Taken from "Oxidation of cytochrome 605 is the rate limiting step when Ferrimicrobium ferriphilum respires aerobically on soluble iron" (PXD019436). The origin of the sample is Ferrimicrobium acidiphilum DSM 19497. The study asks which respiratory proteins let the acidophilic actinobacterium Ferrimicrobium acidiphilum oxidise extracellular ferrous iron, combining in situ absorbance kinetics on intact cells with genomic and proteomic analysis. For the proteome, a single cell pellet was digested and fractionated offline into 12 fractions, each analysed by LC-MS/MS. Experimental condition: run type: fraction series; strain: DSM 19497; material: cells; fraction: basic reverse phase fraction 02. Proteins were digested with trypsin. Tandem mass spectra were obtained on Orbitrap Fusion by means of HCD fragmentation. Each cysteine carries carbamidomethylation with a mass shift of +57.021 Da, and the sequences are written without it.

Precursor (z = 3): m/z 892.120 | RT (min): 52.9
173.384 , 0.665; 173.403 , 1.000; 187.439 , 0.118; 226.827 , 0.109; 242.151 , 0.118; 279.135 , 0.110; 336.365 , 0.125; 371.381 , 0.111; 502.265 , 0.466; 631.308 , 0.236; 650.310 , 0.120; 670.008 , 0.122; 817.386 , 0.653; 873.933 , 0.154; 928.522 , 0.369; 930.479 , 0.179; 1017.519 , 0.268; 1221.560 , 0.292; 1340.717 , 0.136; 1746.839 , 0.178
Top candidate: IQFTPDLLPSDIIGM[+15.9949]SIWEPETR
Match confidence: good
Elemental formula: C121H188N28O38S; Calculated monoisotopic mass: 2673.3360 Da; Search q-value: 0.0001; Protein's organism: Ferrimicrobium acidiphilum; Measured neutral mass: 2673.338 Da; Residues whose order the peaks leave open: I1-Q2, F3-L8, P9-I12, G14-M15, P20-R23
Fragment assignments: 502.265 (y4), 631.308 (y5), 817.386 (y6), 930.479 (y7), 1017.519 (y8), 1221.560 (y10), 1746.839 (y15), 873.933 (y15 2+), 242.151 (b2), 928.522 (b8), 1340.717 (b12)